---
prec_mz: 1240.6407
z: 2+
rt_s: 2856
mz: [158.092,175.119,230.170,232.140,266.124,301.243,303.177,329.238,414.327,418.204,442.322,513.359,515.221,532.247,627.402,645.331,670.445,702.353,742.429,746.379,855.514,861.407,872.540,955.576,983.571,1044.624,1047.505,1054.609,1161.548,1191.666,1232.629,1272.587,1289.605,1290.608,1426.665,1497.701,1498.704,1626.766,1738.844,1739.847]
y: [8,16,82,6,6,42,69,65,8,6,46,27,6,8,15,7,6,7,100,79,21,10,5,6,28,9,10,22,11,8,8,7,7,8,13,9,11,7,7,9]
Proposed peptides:
* [TMT6plex]-VLANDIQAHQNSVDTLNDAGR, probability 99%
Mods: a TMT 6/10/11-plex tag on the N-terminus
Calculated mass: 2479.2618 Da
Precursor mass error: +2.0 ppm
Share of listed intensity explained: 95%
Cleavages seen: 19 of 20
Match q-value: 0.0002
Protein: Short stop, isoform H (shot, A1Z9J3)
Position in protein: 7572-7592
Taxon: Drosophila melanogaster
Measured neutral mass: 2479.267 Da
Residues the ladder does not order: S12-V13
Fragment matches: 158.092 y1-NH3 | 175.119 y1 | 230.170 tag ion | 232.140 y2 | 266.124 int(HQ) | 301.243 a1 | 303.177 y3 | 329.238 b1 | 414.327 a2 | 418.204 y4 | 442.322 b2 | 513.359 b3 | 515.221 y5-NH3 | 532.247 y5 | 627.402 b4 | 645.331 y6 | 742.429 b5 | 746.379 y7 | 855.514 b6 | 861.407 y8 | 955.576 a7 | 983.571 b7 | 1047.505 y10 | 1054.609 b8 | 1161.548 y11 | 1191.666 b9 | 1272.587 y12-NH3 | 1289.605 y12 | 1290.608 y12 M+1 | 1426.665 y13 | 1497.701 y14 | 1498.704 y14 M+1 | 1738.844 y16 | 1739.847 y16 M+1

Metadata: In terms of species, the sample is from Drosophila melanogaster. Proteins were cut into peptides with trypsin. Spectra were recorded on Orbitrap Fusion using HCD fragmentation.